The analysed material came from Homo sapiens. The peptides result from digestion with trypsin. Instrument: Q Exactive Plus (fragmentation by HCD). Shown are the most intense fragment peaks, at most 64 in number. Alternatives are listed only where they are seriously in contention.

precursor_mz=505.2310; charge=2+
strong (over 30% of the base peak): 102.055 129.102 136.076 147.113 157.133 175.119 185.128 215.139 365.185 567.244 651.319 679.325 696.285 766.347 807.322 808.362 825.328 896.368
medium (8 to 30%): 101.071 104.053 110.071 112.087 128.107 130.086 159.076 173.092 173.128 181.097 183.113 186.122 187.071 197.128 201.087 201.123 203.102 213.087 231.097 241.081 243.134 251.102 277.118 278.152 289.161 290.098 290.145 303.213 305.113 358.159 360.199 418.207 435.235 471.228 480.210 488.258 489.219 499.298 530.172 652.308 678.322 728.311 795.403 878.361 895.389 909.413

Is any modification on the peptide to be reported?
No modification to report.

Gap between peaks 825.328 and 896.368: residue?
The distance between the peaks is 71.040, which fits the residue mass of alanine (A), 71.037.

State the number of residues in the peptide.
It contains 9 residues.

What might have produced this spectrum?
LAEESDSMK
Certainty: 99%

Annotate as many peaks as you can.
102.055 immonium E; 104.053 immonium M; 129.102 y1-H2O; 130.086 y1-NH3; 147.113 y1; 157.133 a2; 185.128 b2; 278.152 y2; 290.098 internal SDS; 365.185 y3; 480.210 y4; 567.244 y5; 696.285 y6; 807.322 y7-H2O; 825.328 y7; 878.361 y8-H2O; 896.368 y8

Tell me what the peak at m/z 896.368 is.
m/z 896.368 is y8: the last 8 residues (AEESDSMK), charge 1+.

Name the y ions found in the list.
y1, y2, y3, y4, y5, y6, y7 and y8.